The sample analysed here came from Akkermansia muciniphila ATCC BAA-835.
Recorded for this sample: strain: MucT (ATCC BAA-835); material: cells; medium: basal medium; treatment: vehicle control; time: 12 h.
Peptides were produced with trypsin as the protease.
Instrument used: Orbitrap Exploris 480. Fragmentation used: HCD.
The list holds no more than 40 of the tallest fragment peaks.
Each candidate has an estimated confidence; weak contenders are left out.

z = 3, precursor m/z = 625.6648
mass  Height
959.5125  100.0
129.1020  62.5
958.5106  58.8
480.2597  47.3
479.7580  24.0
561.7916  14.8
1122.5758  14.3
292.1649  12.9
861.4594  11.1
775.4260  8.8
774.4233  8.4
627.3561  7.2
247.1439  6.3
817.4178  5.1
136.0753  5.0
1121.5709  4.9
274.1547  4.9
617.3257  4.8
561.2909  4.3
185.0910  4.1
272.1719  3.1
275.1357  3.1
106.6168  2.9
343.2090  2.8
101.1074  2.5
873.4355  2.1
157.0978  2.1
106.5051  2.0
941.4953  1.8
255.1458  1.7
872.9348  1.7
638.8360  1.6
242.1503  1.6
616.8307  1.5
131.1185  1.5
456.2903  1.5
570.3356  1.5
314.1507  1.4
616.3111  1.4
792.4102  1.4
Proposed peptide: LQEDIDQIKSATEVASK - 60%
Peak annotations:
ion	m/z
K immonium	101.1074
y1-H2O	129.1020
b2	242.1503
y6-NH3	617.3257
y12^2+	638.8360
y8	792.4102
y15^2+	817.4178
y16-NH3^2+	872.9348
y16-NH3^2+ 13C	873.4355
Probably mixed in: KYPSFGNLAPR, 2+, precursor 625.34. Ions: y2 272.1719, b2 292.1649, y3 343.2090, y4 456.2903, y5 570.3356, y6 627.3561, y7 774.4233, y8 861.4594, y9 958.5106, y10 1121.5709